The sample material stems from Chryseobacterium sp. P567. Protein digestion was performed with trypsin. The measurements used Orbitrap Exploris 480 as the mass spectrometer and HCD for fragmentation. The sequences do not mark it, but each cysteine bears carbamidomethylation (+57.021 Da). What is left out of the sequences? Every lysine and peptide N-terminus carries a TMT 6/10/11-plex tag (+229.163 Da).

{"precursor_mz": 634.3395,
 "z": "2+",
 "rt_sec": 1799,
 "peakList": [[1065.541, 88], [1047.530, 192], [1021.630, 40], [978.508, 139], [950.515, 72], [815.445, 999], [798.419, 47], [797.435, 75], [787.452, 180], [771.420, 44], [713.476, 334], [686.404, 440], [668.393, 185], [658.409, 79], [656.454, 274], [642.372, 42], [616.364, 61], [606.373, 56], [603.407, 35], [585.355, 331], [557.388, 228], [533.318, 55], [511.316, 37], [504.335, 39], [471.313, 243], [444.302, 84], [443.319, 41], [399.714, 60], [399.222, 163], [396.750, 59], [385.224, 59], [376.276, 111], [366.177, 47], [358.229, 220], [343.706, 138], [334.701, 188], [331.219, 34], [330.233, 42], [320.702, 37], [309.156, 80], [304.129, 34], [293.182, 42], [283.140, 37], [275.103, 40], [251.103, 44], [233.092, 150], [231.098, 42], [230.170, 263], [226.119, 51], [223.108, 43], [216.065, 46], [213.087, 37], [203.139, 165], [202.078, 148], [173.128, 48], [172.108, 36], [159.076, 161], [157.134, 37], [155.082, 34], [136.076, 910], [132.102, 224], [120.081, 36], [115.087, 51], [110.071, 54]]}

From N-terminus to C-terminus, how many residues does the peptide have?
Peptide length = 9 residues.

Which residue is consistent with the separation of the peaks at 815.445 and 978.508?
Observed 163.063, residue mass 163.063, matched to tyrosine (Y).

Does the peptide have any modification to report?
None.

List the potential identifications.
1. QINTEYSAL [0.99]

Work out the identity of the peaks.
- 815.45: b5
- 136.08: imm Y
- 686.40: b4
- 585.36: b3
- 230.17: tag ion
- 471.31: b2
- 132.10: y1
- 358.23: b1
- 1047.53: b7-H2O
- 668.39: b4-H2O
- 787.45: a5
- 203.14: y2
- 159.08: internal SA
- 233.09: internal YS-H2O
- 978.51: b6
- 1065.54: b7
- 658.41: a4
- 797.44: b5-H2O
- 950.52: a6
- 798.42: b5-NH3
- 251.10: internal YS
- 223.11: internal YS-CO
- 231.10: internal TE
- 330.23: a1
- 443.32: a2
- 213.09: internal TE-H2O